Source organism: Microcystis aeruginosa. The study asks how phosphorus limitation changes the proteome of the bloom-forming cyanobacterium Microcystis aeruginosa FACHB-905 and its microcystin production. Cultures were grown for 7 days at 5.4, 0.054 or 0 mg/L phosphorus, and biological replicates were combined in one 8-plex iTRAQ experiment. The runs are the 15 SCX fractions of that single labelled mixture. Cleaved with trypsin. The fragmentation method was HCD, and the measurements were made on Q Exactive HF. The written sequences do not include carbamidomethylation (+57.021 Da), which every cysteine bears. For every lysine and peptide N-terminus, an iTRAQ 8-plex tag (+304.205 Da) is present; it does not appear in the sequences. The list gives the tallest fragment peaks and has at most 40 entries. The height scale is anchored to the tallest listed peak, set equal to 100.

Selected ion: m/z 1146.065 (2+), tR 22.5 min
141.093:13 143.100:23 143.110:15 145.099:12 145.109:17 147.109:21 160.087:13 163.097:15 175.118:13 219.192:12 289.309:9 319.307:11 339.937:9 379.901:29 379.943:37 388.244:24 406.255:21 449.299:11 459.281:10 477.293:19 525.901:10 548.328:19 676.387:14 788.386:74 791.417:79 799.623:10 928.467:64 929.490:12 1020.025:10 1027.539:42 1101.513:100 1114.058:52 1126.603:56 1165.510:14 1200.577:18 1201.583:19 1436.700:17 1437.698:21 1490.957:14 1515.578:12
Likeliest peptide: TAAQDHVVPTDLSNEM[+15.9949]SR
How sure: 99%
Theoretical neutral mass: 2290.1166 Da | Explained intensity: 67% | Bond coverage: 9 of 17 | Neutral mass: 2290.115 Da
Matched peaks:
- y10-CH4SO, 1101.513
- b5, 791.417
- y7-CH4SO, 788.386
- b6, 928.467
- b8, 1126.603
- parent-CH4SO^2, 1114.058
- b7, 1027.539
- b1, 406.255
- y13-CH4SO isotope, 1437.698
- b2, 477.293
- y11-CH4SO isotope, 1201.583
- b3, 548.328
- y11-CH4SO, 1200.577
- y13-CH4SO, 1436.700
- y10, 1165.510
- b4, 676.387
- y1, 175.118
- a2, 449.299
- b2-H2O, 459.281